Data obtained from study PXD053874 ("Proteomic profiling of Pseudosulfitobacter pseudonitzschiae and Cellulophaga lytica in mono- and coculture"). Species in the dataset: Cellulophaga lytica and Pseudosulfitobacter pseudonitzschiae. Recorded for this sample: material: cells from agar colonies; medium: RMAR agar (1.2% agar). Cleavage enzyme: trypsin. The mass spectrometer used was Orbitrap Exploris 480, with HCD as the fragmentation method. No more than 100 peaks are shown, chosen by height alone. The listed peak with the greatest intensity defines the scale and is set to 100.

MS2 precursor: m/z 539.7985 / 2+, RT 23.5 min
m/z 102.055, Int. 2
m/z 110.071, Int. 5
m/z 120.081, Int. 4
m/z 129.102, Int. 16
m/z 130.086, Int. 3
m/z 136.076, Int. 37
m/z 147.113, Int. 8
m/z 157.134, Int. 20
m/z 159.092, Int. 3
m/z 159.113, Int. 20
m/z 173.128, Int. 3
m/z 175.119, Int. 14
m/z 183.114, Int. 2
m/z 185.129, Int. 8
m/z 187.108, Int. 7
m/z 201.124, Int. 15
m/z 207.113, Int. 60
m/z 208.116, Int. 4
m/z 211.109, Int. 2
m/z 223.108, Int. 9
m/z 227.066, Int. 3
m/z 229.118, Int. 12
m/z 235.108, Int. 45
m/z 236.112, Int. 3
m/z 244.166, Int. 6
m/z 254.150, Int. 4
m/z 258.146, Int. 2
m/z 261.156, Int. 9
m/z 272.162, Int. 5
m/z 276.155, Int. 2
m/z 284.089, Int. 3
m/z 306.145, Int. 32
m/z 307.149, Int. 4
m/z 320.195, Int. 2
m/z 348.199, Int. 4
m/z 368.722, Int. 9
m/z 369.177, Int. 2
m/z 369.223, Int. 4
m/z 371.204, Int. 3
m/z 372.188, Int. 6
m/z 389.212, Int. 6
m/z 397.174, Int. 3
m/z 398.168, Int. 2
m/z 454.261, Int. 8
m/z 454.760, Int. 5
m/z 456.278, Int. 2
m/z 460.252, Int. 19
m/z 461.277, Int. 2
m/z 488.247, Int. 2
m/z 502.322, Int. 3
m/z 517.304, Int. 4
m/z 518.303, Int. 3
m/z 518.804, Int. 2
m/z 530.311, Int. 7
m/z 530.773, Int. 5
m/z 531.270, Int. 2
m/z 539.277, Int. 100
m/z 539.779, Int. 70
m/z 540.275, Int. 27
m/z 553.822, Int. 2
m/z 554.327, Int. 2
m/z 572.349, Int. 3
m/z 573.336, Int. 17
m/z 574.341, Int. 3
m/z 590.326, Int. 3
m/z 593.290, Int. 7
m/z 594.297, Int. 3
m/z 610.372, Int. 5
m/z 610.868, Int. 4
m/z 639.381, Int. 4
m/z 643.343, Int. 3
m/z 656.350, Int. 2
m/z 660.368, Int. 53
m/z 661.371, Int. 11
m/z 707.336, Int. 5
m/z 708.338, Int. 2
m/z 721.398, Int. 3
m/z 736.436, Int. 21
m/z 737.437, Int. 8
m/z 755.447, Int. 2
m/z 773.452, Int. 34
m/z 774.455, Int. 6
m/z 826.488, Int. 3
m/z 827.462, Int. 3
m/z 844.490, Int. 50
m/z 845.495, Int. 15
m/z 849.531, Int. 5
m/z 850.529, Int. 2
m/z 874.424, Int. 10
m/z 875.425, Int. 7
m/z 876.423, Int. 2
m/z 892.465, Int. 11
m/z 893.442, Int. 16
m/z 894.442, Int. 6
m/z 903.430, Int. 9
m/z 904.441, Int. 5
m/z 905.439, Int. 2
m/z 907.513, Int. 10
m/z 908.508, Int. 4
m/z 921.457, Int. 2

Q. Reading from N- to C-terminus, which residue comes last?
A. Lysine (K).

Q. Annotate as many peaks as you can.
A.
147.113 y1 +K
261.156 y2 +N
389.212 y3 +Q
460.252 y4 +A
573.336 y5 +L
660.368 y6 +S
773.452 y7 +L
844.490 y8 +A
235.108 b2 +AY
306.145 b3 +A
129.102 y1-H2O
130.086 y1-NH3
371.204 y3-H2O
372.188 y3-NH3
643.343 y6-NH3
755.447 y7-H2O
827.462 y8-NH3
488.247 b5-H2O
207.113 a2
157.134 int AL-CO
173.128 int LS-CO
183.114 int LS-H2O
185.129 int AL
201.124 int LS
254.150 int ALS-H2O
272.162 int ALS
136.076 immonium Y
208.116 a2 M+1
236.112 b2 M+1
307.149 b3 M+1
574.341 y5 M+1
661.371 y6 M+1
774.455 y7 M+1
845.495 y8 M+1

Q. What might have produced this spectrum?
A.
1. AYALSLAQNK: confident, 99%

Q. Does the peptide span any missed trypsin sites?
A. None present.

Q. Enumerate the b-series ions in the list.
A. b2 and b3.

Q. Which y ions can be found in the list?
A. y1, y2, y3, y4, y5, y6, y7 and y8.